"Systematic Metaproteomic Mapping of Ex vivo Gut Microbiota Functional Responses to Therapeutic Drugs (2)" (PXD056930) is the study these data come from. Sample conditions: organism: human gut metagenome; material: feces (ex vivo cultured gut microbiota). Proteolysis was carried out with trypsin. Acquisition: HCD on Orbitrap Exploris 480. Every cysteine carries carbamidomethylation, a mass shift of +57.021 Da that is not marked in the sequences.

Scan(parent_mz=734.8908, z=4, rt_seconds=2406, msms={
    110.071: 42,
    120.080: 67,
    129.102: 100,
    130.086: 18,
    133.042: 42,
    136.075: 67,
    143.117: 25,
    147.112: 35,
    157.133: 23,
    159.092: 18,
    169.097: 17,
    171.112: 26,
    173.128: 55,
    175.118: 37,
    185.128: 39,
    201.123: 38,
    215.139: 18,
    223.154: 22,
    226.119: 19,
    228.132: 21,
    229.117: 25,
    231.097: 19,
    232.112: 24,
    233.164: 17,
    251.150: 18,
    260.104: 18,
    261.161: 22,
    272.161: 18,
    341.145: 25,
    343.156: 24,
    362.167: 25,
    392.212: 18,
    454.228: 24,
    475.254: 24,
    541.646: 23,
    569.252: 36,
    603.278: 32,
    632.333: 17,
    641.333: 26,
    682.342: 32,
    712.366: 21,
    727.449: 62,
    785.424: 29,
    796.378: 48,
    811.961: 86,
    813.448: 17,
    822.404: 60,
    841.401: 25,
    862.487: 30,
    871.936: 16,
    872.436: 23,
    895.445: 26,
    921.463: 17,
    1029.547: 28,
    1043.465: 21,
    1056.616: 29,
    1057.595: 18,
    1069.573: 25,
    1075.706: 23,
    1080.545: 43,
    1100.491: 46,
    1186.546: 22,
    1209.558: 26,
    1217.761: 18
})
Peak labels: 175.118 y1; 727.449 y7; 1056.616 y10; 811.961 y15++; 541.646 y15+++; 862.487 y16++; 641.333 b5; 712.366 b6; 841.401 b7; 1043.465 b9; 1100.491 b10; 272.161 int. GLT; 341.145 int. PQD; 454.228 int. PQDL
Candidate: ERLNQAESDGLTPQDLINSKPISAAIR
Reliability: very likely, 90%
Modified residues: none; Theoretical neutral mass: 2935.5363 Da; Error: -0.8 ppm